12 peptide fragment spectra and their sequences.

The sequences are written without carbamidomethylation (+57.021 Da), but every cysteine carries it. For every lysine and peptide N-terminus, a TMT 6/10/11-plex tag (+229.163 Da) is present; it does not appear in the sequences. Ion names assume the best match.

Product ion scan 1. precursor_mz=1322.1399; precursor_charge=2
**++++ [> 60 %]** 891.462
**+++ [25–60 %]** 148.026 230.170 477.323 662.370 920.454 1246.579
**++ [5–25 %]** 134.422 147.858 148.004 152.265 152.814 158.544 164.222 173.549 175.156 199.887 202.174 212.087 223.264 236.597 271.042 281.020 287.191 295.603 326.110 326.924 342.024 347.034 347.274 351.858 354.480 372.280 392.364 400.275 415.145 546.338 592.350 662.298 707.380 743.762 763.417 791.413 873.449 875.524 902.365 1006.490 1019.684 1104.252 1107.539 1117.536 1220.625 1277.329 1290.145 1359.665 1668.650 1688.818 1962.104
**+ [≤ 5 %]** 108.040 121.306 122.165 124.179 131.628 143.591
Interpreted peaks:
mz,ion
477.323,y2 +TK
592.350,y3 +D
707.380,y4 +D
891.462,y6 +PS
1006.490,y7 +D
1107.539,y8 +T
1220.625,y9 +L
287.191,b1 +G
400.275,b2 +L
662.370,b4 +FD
791.413,b5 +E
920.454,b6 +E
873.449,y6-H2O
1117.536,b8-CH4SO
1246.579,b9-CH4SO
1359.665,b10-CH4SO
1688.818,b13-CH4SO
372.280,a2
763.417,a5
1290.145,precursor-CH4SO 2+
415.145,int(DPSD)
230.170,intact tag
Potential peptides:
- GLFDEEM(+15.99)NEILTDPSDDTK (near certain, 99%)
Intensity explained: 62% | Source protein: Plectin (Plec, Q9QXS1) | Residues whose order the peaks leave open: F3-D4, M7-I10, P14-S15, T18-K19

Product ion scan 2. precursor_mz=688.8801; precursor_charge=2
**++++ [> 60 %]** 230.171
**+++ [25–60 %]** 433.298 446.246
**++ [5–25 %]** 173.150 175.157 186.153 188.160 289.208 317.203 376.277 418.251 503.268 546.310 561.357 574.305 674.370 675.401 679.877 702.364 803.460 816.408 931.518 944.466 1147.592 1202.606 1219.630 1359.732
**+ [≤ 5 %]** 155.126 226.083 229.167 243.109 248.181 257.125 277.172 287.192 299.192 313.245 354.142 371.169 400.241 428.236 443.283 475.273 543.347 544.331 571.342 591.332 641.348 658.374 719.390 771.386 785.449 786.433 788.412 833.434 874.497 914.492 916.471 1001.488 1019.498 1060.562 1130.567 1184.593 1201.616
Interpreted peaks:
mz,ion
376.277,y1 +K
433.298,y2 +G
561.357,y3 +Q
675.401,y4 +N
803.460,y5 +Q
287.192,b1 +G
574.305,b4 +EGT
702.364,b5 +Q
816.408,b6 +N
944.466,b7 +Q
1001.488,b8 +G
543.347,y3-H2O
544.331,y3-NH3
658.374,y4-NH3
786.433,y5-NH3
546.310,a4
674.370,a5
788.412,a6
916.471,a7
679.877,precursor-H2O 2+
371.169,int(QNQ)
230.171,intact tag
Potential peptides:
- GEGTQNQGK (near certain, 99%)
Intensity explained: 54% | Source protein: Ribosome-binding protein 1 (Rrbp1, Q99PL5) | Residues whose order the peaks leave open: E2-T4

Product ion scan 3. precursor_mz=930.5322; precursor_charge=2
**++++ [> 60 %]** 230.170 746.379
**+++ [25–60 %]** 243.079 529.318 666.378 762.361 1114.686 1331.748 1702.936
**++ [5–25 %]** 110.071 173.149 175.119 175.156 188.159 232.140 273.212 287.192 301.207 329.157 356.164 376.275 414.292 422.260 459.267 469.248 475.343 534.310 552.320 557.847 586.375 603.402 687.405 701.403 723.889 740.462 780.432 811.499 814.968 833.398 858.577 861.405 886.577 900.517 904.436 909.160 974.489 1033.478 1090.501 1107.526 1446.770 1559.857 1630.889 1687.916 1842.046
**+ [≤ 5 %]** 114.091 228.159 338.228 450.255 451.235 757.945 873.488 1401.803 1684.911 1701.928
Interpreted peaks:
mz,ion
175.119,y1 +R
232.140,y2 +G
459.267,y4 +IN
746.379,y7 +GTE
861.405,y8 +D
974.489,y9 +L
1331.748,y10 +K
666.378,y10 2+
1446.770,y11 +D
723.889,y11 2+
1559.857,y12 +L
780.432,y12 2+
301.207,b1 +A
414.292,b2 +L
529.318,b3 +D
886.577,b4 +K
1114.686,b6 +LD
557.847,b6 2+
1401.803,b9 +GTE
701.403,b9 2+
757.945,b10 2+ +I
814.968,b11 2+ +N
329.157,y3-NH3
273.212,a1
858.577,a4
586.375,int(LDK)
230.170,intact tag
Potential peptides:
- ALDKLDGTEINGR (near certain, 99%)
Intensity explained: 57% | Source protein: Serine/arginine-rich splicing factor 6 (Srsf6, Q3TWW8) | Residues whose order the peaks leave open: G7-E9

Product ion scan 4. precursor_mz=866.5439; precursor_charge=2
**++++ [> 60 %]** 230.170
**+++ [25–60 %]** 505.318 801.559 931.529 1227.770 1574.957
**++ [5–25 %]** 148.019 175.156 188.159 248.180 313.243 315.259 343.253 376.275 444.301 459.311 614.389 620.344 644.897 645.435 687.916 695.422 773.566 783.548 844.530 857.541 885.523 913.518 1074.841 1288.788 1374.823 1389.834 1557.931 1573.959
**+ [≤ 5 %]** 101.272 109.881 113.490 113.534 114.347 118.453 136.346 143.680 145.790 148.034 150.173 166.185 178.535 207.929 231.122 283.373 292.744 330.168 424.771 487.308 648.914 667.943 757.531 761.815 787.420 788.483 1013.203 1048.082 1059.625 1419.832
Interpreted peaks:
mz,ion
376.275,y1 +K
505.318,y2 +E
620.344,y3 +D
931.529,y6 +PTI
1288.788,y7 +K
644.897,y7 2+
1389.834,y8 +T
695.422,y8 2+
343.253,b1 +I
444.301,b2 +T
801.559,b3 +K
1227.770,b7
614.389,b7 2+
487.308,y2-H2O
913.518,y6-H2O
783.548,b3-H2O
315.259,a1
773.566,a3
857.541,precursor-H2O 2+
330.168,int(TID)
459.311,int(TK)
230.170,intact tag
Potential peptides:
- ITKPTIDEK (near certain, 98%)
Intensity explained: 65% | Source protein: Eukaryotic translation initiation factor 4 gamma 3 (Eif4g3, Q80XI3) | Residues whose order the peaks leave open: P4-I6

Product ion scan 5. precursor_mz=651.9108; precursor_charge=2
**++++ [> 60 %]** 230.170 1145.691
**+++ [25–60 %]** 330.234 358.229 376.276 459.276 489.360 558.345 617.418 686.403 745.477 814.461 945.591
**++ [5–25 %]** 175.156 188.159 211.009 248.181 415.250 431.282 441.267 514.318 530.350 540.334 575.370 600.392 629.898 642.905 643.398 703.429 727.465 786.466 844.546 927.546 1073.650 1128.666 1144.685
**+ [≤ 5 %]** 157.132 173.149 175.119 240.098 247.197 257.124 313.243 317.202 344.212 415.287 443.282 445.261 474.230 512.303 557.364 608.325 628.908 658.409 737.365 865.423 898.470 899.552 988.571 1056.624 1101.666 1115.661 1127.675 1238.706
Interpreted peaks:
mz,ion
376.276,y1 +K
489.360,y2 +L
617.418,y3 +Q
745.477,y4 +Q
844.546,y5 +V
945.591,y6 +T
358.229,b1 +Q
459.276,b2 +T
558.345,b3 +V
686.403,b4 +Q
814.461,b5 +Q
927.546,b6 +L
600.392,y3-NH3
727.465,y4-H2O
441.267,b2-H2O
540.334,b3-H2O
330.234,a1
431.282,a2
530.350,a3
658.409,a4
786.466,a5
899.552,a6
642.905,precursor-H2O 2+
643.398,precursor-NH3 2+
257.124,int(QQ)
230.170,intact tag
Potential peptides:
- QTVQQLK (near certain, 99%)
Intensity explained: 70% | Source protein: Nesprin-2 (Syne2, Q6ZWQ0) | Residues whose order the peaks leave open: none

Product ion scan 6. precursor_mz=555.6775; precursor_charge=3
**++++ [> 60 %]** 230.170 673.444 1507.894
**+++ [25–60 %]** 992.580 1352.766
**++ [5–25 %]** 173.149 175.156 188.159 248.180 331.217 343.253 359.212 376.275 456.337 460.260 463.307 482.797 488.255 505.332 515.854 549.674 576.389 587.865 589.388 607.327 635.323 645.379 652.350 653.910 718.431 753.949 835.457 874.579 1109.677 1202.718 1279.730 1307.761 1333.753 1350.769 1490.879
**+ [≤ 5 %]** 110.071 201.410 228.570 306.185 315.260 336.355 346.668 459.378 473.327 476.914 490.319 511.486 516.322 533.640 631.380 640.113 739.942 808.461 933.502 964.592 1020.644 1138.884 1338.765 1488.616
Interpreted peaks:
mz,ion
376.275,y1 +K
463.307,y2 +S
576.389,y3 +L
673.444,y4 +P
515.854,y5 2+ +K
589.388,y6 2+ +F
653.910,y7 2+ +E
359.212,b1 +E
488.255,b2 +E
635.323,b3 +F
992.580,b4 +K
1202.718,b6 +PL
645.379,b7 2+ +S
331.217,a1
460.260,a2
607.327,a3
964.592,a4
549.674,precursor-H2O 3+
230.170,intact tag
Potential peptides:
- EEFKPLSK (near certain, 99%)
Intensity explained: 46% | Source protein: A-kinase anchor protein 9 (Akap9, Q70FJ1) | Residues whose order the peaks leave open: none

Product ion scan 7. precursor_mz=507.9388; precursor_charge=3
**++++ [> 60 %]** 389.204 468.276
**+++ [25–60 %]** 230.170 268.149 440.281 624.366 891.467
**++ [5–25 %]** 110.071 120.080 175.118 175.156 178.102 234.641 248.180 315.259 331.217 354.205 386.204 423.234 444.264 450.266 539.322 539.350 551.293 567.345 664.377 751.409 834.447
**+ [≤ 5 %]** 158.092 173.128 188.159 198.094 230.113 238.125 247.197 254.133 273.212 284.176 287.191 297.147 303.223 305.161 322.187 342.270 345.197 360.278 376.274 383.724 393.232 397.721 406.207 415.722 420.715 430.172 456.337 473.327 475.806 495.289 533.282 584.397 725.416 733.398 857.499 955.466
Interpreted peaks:
mz,ion
175.118,y1 +R
322.187,y2 +F
423.234,y3 +T
551.293,y4 +Q
664.377,y5 +I
751.409,y6 +S
955.466,y8 +GM(+15.99)
331.217,b1 +T
468.276,b2 +H
234.641,b2 2+
567.345,b3 +V
284.176,b3 2+
624.366,b4 +G
386.204,b5 2+ +M(+15.99)
158.092,y1-NH3
305.161,y2-NH3
406.207,y3-NH3
533.282,y4-H2O
733.398,y6-H2O
834.447,y7-CH4SO
891.467,y8-CH4SO
450.266,b2-H2O
420.715,b6-H2O 2+
303.223,a1
440.281,a2
539.350,a3
230.113,int(QT)
110.071,imm. H
120.080,imm. F
230.170,intact tag
Potential peptides:
- THVGM(+15.99)SIQTFR (near certain, 99%)
Intensity explained: 60% | Source protein: Cytosolic 10-formyltetrahydrofolate dehydrogenase (Aldh1l1, Q8R0Y6) | Residues whose order the peaks leave open: none

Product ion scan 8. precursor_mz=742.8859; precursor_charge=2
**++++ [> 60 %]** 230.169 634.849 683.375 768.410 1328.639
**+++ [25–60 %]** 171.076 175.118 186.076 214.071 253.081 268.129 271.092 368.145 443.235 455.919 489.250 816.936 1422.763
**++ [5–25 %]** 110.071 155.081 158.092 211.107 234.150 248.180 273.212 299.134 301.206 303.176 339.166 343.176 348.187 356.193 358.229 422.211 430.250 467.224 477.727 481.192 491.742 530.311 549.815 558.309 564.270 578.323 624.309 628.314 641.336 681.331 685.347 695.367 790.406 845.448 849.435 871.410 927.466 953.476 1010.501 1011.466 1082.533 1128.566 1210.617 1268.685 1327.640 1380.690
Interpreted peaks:
mz,ion
175.118,y1 +R
790.406,y7
927.466,y8 +H
301.206,b1 +A
430.250,b2 +E
558.309,b3 +Q
695.367,b4 +H
491.742,b7 2+ +ASE
158.092,y1-NH3
273.212,a1
530.311,a3
110.071,imm. H
230.169,intact tag
Potential peptides:
- AEQHASELQSR (very likely, 90%)
Intensity explained: 21% | Source protein: Laminin subunit alpha-1 (Lama1, P19137) | Residues whose order the peaks leave open: A5-E7, L8-S10

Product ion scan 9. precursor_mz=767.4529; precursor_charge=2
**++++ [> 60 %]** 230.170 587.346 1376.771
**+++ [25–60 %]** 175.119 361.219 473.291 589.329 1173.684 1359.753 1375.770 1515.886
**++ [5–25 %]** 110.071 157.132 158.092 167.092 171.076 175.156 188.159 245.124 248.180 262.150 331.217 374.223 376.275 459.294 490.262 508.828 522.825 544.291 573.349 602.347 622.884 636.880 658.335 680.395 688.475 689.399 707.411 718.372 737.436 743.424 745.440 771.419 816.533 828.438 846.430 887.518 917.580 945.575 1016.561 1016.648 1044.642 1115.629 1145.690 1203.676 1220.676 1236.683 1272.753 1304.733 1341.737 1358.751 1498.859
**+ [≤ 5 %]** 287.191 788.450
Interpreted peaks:
mz,ion
175.119,y1 +R
262.150,y2 +S
361.219,y3 +V
490.262,y4 +E
589.329,y5 +V
718.372,y6 +E
846.430,y7 +Q
1203.676,y8 +K
602.347,y8 2+
331.217,b1 +T
688.475,b2 +K
816.533,b3 +Q
945.575,b4 +E
473.291,b4 2+
1044.642,b5 +V
522.825,b5 2+
1173.684,b6 +E
587.346,b6 2+
1272.753,b7 +V
636.880,b7 2+
680.395,b8 2+ +S
158.092,y1-NH3
245.124,y2-NH3
917.580,a4
1016.648,a5
1145.690,a6
230.170,intact tag
Potential peptides:
- TKQEVEVSR (near certain, 99%)
Intensity explained: 47% | Source protein: Ubiquitin carboxyl-terminal hydrolase 10 (Usp10, P52479) | Residues whose order the peaks leave open: none

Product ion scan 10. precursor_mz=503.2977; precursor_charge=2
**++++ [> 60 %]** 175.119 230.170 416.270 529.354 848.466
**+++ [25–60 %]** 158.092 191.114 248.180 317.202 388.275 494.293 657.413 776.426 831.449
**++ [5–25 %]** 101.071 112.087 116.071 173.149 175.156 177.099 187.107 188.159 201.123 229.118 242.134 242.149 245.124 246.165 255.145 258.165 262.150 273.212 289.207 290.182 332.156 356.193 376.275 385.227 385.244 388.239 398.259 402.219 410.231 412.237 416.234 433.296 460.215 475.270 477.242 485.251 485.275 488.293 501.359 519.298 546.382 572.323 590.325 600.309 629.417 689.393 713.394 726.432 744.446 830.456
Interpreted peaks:
mz,ion
175.119,y1 +R
262.150,y2 +S
477.242,y4 +QS
590.325,y5 +I
689.393,y6 +V
317.202,b1 +S
416.270,b2 +V
529.354,b3 +I
657.413,b4 +Q
744.446,b5 +S
158.092,y1-NH3
245.124,y2-NH3
332.156,y3-NH3
460.215,y4-NH3
398.259,b2-H2O
726.432,b5-H2O
289.207,a1
388.275,a2
501.359,a3
629.417,a4
494.293,precursor-H2O 2+
101.071,imm. Q
112.087,imm. R-NH3
230.170,intact tag
Potential peptides:
- SVIQSSR (near certain, 99%)
Intensity explained: 50% | Source protein: Sterile alpha motif domain-containing protein 9-like (Samd9l, Q69Z37) | Residues whose order the peaks leave open: none

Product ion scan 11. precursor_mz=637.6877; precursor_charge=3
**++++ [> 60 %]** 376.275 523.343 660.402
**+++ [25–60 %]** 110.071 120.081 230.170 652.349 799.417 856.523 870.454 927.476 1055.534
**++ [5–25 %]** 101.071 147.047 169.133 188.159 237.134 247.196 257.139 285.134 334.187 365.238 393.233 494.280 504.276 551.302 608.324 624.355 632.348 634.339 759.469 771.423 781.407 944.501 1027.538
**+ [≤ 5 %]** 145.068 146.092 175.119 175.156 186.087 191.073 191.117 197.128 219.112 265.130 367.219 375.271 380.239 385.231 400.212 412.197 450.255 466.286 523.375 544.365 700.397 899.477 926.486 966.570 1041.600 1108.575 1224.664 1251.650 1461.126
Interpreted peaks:
mz,ion
376.275,y1 +K
523.343,y2 +F
660.402,y3 +H
759.469,y4 +V
380.239,y4 2+
856.523,y5 +P
1041.600,y7 +GQ
393.233,b1 +Y
494.280,b2 +T
551.302,b3 +G
652.349,b4 +T
799.417,b5 +F
870.454,b6 +A
927.476,b7 +G
1055.534,b8 +Q
1251.650,b10 +PV
634.339,b4-H2O
781.407,b5-H2O
365.238,a1
466.286,a2
624.355,a4
771.423,a5
899.477,a7
1027.538,a8
169.133,int(PV-CO)
186.087,int(GQ)
191.117,int(FA-CO)
197.128,int(PV)
219.112,int(FA)
237.134,int(VH)
257.139,int(HF-CO)
285.134,int(HF)
334.187,int(PVH)
101.071,imm. Q
110.071,imm. H
120.081,imm. F
230.170,intact tag
Potential peptides:
- YTGTFAGQPVHFK (near certain, 99%)
Intensity explained: 88% | Source protein: DNA topoisomerase 3-beta-1 (Top3b, Q9Z321) | Residues whose order the peaks leave open: none

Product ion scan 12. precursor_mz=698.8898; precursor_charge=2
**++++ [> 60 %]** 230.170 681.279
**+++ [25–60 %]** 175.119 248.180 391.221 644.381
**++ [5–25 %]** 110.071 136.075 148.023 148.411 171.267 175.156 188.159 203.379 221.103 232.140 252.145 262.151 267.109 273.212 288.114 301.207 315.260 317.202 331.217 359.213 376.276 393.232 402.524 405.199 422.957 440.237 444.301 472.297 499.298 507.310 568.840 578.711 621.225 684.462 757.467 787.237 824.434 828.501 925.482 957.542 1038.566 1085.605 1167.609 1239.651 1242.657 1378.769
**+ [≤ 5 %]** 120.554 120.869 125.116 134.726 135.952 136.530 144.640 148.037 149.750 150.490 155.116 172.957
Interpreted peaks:
mz,ion
175.119,y1 +R
440.237,y3 +QH
824.434,y7
925.482,y8 +T
1038.566,y9 +L
359.213,b1 +E
472.297,b2 +L
644.381,b4 +TA
757.467,b5 +L
828.501,b6 +A
957.542,b7 +E
1085.605,b8 +Q
331.217,a1
444.301,a2
110.071,imm. H
230.170,intact tag
Potential peptides:
- ELTALAEQHR (near certain, 99%)
Intensity explained: 42% | Source protein: Golgin subfamily A member 4 (Golga4, Q91VW5) | Residues whose order the peaks leave open: none

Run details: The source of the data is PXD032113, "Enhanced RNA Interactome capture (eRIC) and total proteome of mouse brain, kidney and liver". Origin (species): Mus musculus. Organ cryosections UV-crosslinked (254 nm) or not, lysed, poly(A) RNPs captured on LNA2.T beads and RNase-eluted; SP3 digestion, TMT10plex labelling, high-pH fractionation; nano-LC C18 on Orbitrap Fusion Lumos, positive DDA. Enzyme used for proteolysis: trypsin. Instrument of acquisition: Orbitrap Fusion Lumos.